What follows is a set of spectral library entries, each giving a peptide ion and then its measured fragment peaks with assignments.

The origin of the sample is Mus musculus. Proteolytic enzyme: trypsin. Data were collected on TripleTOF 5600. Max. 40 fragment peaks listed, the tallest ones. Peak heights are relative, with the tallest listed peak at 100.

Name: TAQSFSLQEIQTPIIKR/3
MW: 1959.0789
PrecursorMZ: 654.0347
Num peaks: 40
110.0775 7
171.0730 7
173.1052 22
216.0981 11 internal-QS
235.1303 7
258.1109 10 internal-QE
261.1547 7
300.1407 7
301.1521 17 b3
370.1762 15 b4-H2O
388.2053 11
389.1784 7
399.2436 7
505.2407 8
528.2503 14
590.6696 11
596.6717 24 y15^3
613.3666 14 y10^2
626.4312 25 y5
641.3895 11
648.0239 21 p-H2O^3
660.6705 8
691.3419 11
713.4243 17 y12^2
727.4699 18 y6
786.9637 17 y13^2
823.4627 10
830.4758 100 y14^2
855.5410 41 y7
885.5133 14 y15-H2O^2
886.0097 20 y15-H2O^2 iso1
894.5069 90 y15^2
923.8925 11
968.6205 31
968.6260 14 y8
1097.6539 17 y9
1124.5194 14
1208.6792 11 y10-NH3
1489.8622 8
1510.7814 7
Posterior probability: 99%